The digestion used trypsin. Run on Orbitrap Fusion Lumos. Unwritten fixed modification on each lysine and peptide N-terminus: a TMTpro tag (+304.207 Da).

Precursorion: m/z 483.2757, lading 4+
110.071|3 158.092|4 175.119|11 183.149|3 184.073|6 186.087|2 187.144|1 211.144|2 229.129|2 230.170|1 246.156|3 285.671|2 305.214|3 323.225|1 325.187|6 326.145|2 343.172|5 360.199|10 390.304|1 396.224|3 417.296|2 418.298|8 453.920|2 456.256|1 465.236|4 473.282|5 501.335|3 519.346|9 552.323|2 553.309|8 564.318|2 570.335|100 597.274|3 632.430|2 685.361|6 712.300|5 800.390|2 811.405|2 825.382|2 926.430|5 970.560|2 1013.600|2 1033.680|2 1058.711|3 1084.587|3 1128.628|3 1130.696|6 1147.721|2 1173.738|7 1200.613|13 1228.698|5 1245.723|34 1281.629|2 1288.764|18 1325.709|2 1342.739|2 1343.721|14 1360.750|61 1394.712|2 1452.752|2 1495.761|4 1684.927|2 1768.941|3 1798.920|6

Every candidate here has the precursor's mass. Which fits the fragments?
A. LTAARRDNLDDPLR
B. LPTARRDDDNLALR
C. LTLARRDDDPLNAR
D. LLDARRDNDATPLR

C, namely LTLARRDDDPLNAR. Matched b and y ions by option: 3 for A, 2 for B, 15 for C and 2 for D.

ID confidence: 0.99
Marked peaks:
m/z 158.092: y(1)-NH3
m/z 175.119: y(1)
m/z 183.149: int PL-CO
m/z 186.087: int NA
m/z 211.144: int PL
m/z 229.129: y(2)-NH3
m/z 246.156: y(2)
m/z 285.671: y(5)^2
m/z 305.214: intact tag
m/z 325.187: int PLN
m/z 343.172: y(3)-NH3
m/z 360.199: y(3)
m/z 390.304: a(1)
m/z 396.224: int PLNA
m/z 418.298: b(1)
m/z 456.256: y(4)-NH3
m/z 473.282: y(4)
m/z 501.335: b(2)-H2O
m/z 519.346: b(2)
m/z 553.309: y(5)-NH3
m/z 570.335: y(5)
m/z 632.430: b(3)
m/z 685.361: y(6)
m/z 800.390: y(7)
m/z 1130.696: b(7)
m/z 1228.698: b(8)-NH3
m/z 1245.723: b(8)
m/z 1281.629: y(11)-NH3
m/z 1342.739: b(9)-H2O
m/z 1343.721: b(9)-NH3
m/z 1360.750: b(9)
m/z 1394.712: y(12)-NH3
m/z 1495.761: y(13)-NH3
m/z 1684.927: b(12)